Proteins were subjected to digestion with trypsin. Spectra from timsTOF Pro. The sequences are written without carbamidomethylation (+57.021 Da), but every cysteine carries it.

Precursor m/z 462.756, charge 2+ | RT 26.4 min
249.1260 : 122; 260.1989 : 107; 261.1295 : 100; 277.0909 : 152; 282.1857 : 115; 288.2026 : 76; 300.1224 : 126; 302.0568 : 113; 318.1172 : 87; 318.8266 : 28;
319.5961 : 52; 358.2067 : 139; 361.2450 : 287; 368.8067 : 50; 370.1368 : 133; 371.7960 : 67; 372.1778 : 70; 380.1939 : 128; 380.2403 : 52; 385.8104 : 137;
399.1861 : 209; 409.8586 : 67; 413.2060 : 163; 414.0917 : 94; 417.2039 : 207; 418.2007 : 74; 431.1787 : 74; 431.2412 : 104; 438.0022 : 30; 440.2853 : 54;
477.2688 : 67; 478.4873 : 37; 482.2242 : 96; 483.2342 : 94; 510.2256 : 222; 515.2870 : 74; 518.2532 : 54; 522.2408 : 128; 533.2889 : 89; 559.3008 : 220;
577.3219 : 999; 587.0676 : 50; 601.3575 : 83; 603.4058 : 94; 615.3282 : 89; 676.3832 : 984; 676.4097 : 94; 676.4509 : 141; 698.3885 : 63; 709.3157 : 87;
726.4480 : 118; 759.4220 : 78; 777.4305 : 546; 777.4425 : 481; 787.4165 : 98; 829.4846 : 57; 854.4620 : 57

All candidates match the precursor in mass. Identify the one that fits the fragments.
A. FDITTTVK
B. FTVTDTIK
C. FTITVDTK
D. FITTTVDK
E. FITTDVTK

B, that is, FTVTDTIK.

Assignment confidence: near certain, 99%
Fragment ions: y5 (577.3219); y6 (676.3832); y7 (777.4305); y3 (361.2450); y5-18 (559.3008); b2 (249.1260); y2 (260.1989); y7-18 (759.4220)